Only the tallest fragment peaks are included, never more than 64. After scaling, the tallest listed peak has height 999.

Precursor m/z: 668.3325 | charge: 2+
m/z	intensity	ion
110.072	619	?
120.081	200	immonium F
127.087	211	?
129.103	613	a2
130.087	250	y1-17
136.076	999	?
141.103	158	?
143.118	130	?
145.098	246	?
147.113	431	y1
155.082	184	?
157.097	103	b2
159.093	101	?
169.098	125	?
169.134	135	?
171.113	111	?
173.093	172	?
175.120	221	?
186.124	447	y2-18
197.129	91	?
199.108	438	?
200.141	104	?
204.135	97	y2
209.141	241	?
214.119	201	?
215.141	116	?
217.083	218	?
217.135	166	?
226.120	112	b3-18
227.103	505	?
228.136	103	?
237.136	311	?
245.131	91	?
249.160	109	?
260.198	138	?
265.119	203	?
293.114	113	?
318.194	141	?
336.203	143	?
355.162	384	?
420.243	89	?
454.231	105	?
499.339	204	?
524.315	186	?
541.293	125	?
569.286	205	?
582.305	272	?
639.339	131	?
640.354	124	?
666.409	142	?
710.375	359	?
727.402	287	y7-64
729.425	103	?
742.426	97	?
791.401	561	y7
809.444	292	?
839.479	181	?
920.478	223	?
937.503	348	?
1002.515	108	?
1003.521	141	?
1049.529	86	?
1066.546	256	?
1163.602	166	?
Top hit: VGSGPFPTEIM(+15.99)GK
Probability correct: 0.60
Next best: VGSGPFPTELM(+15.99)GK (confidence 0.25)
The sequence fits with Ile and with Leu.
Probably mixed in: ATPEQVADYTLK [z=2] - b2 173.093, y2 260.198, y5 639.339, y6 710.375, y7 809.444, y8 937.503, y9 1066.546, y10 1163.602

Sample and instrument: Enzymatic digestion was performed using trypsin. Fragmented by HCD.